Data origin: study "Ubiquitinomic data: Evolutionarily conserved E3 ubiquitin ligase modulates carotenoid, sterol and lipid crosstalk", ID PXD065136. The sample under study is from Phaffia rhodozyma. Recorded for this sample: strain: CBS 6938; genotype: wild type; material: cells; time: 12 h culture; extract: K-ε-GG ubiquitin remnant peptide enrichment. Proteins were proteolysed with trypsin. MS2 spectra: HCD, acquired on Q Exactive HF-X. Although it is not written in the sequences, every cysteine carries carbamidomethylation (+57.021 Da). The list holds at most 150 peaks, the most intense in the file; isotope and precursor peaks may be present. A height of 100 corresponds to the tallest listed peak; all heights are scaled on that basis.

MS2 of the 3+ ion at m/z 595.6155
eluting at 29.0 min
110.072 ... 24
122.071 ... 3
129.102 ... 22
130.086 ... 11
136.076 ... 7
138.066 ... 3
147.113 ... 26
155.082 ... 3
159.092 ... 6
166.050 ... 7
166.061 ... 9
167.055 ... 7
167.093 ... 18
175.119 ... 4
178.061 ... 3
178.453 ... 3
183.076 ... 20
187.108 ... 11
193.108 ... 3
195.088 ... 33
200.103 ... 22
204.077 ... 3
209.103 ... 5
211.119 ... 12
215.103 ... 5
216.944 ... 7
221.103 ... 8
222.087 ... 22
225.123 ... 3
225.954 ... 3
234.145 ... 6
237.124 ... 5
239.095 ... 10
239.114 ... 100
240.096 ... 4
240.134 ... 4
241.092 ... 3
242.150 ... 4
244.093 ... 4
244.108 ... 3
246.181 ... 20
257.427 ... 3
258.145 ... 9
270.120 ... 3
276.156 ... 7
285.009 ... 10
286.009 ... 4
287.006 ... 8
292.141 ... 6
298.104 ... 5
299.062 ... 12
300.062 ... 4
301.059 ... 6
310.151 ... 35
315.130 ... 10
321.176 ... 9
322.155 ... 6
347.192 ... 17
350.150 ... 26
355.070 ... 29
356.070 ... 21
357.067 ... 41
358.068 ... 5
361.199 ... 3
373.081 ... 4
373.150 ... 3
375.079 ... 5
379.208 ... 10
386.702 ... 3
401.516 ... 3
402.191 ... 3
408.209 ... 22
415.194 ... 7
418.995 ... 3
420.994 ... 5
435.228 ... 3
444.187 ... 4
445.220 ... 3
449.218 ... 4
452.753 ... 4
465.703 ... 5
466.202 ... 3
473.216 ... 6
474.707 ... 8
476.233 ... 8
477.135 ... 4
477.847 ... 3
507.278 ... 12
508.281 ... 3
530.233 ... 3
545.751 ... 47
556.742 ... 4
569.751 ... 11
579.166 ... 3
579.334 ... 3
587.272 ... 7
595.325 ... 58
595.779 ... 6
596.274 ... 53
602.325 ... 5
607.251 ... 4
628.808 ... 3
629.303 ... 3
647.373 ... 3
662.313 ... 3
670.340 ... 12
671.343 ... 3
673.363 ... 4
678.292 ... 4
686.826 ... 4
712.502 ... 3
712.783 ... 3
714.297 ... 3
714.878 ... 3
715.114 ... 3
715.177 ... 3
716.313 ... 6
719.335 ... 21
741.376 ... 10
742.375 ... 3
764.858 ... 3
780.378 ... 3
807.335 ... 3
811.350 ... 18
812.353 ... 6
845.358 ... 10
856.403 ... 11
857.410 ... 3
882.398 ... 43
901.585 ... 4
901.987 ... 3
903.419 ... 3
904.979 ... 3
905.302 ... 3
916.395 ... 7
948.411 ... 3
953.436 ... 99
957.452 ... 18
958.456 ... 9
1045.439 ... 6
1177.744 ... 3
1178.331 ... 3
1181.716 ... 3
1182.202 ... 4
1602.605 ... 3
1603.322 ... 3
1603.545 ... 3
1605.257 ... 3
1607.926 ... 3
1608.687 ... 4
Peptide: AQDVDGK[+114.0429]TDAYVSSSK [0.99]
Modified residues: a diglycine remnant of ubiquitin on K7
Elemental formula: C73H117N21O31
Precursor mass error: +1.3 ppm
Share of listed intensity explained: 18%
Bond coverage: 12 of 15
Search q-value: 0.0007
Observed mass: 1783.825 Da
Order not fixed by the main ion series: A1-Q2, V4-D5, G6-K7
Interpreted peaks: 147.113 -> y1, 234.145 -> y2, 321.176 -> y3, 408.209 -> y4, 507.278 -> y5, 670.340 -> y6, 741.376 -> y7, 856.403 -> y8, 957.452 -> y9, 628.808 -> y11++, 200.103 -> b2, 315.130 -> b3, 129.102 -> y1-H2O, 130.086 -> y1-NH3, 183.076 -> b2-NH3, 298.104 -> b3-NH3, 811.350 -> b7-NH3, 136.076 -> immonium Y, 508.281 -> y5 M+1, 671.343 -> y6 M+1, 742.375 -> y7 M+1, 812.353 -> b7-NH3 M+1, 857.410 -> y8 M+1, 958.456 -> y9 M+1